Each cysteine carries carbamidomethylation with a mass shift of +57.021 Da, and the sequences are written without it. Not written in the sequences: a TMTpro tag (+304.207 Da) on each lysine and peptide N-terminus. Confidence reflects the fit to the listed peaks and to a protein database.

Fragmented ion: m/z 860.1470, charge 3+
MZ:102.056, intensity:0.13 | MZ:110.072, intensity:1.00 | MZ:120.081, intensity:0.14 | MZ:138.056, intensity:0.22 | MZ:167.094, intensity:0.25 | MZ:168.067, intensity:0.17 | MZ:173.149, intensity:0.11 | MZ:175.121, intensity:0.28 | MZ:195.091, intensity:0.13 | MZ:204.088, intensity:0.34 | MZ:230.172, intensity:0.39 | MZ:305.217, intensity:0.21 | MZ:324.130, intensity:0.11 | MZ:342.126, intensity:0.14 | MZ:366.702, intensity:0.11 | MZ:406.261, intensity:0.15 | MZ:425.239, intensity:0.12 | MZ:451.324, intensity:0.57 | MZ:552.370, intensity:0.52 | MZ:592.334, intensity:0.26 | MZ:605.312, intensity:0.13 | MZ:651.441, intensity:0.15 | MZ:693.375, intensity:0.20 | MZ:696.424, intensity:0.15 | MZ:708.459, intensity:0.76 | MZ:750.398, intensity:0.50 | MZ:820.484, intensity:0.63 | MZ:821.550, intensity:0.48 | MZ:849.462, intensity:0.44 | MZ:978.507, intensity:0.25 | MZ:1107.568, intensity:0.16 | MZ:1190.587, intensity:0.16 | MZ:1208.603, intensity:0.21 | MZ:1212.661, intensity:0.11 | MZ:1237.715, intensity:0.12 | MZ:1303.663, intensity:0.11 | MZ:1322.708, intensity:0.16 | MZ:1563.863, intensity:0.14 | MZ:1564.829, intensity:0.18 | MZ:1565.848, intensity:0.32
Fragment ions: immonium E at 102.056; immonium H at 110.072; internal GH-CO at 167.094; internal GH at 195.091; cleaved tag at 305.217; internal EGH at 324.130; b1 at 406.261; y1 at 451.324; y2 at 552.370; b3 at 592.334; y3 at 651.441; b4 at 693.375; y4 at 708.459; b5 at 750.398; y5 at 821.550; b6 at 849.462; b7 at 978.507; b8 at 1107.568; b9-H2O at 1190.587; b9 at 1208.603; b10-H2O at 1303.663
Best match: TGETGVEETILEGHLGVTK
P(correct): 0.99
Monoisotopic mass: 2577.4147 Da
Intensity explained: 63%
Protein: Ubiquitin carboxyl-terminal hydrolase 9X (Usp9x, P70398)
Location: 1417-1435
Species: Mus musculus
Precursor neutral mass: 2577.419 Da
Order taken from the database: G2-E3, I10-H14

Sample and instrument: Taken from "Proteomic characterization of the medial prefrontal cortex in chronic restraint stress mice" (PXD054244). Taxonomy: Mus musculus. Recorded for this sample: material: medial prefrontal cortex. The digest was prepared with trypsin. Spectra were acquired on Orbitrap Fusion Lumos.